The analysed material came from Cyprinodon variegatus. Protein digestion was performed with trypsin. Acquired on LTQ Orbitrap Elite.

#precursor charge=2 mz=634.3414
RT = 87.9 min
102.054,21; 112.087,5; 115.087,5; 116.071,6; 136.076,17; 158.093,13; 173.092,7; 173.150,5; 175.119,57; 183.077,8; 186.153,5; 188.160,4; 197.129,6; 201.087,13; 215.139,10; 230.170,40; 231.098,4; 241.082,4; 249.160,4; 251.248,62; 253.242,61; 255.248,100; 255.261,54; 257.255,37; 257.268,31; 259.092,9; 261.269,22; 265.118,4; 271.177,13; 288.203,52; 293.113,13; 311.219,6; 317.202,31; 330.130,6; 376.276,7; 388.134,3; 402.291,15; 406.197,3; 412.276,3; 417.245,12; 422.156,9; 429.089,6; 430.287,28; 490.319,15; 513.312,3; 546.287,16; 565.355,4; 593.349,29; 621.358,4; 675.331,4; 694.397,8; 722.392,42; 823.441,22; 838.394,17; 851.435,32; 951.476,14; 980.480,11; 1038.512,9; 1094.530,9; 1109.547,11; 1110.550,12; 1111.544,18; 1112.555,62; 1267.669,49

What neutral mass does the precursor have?
1266.668 Da, found by subtracting 1.00728 from the m/z and multiplying the difference by 2.

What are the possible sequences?
(tmt)-SIYEEELR, probability 0.99

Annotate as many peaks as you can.
y1 175.119 | y2 288.203 | parent 1267.669 | b4 722.392 | intact tag 230.170 | b5 851.435 | b1 317.202 | b3 593.349 | b2 430.287 | a5 823.441 | imm. E 102.054 | y6 838.394 | imm. Y 136.076 | y4 546.287 | a2 402.291 | y7 951.476 | y2-NH3 271.177 | y1-NH3 158.093 | y3 417.245 | b6 980.480 | YEE internal 422.156 | a4 694.397 | imm. R-NH3 112.087 | a3 565.355 | y5 675.331 | EEE internal 388.134 | IYE internal 406.197 | b2-H2O 412.276

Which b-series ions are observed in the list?
b1, b2, b3, b4, b5 and b6.

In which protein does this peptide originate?
Keratin 8 (A0A3Q2DAH1), residues 251 to 258 (not unique: other genes encoding it, 3).

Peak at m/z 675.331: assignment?
The ion observed at m/z 675.331 is y5. It represents the last 5 residues (EEELR), charge 1+.

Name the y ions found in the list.
y1, y2, y3, y4, y5, y6 and y7.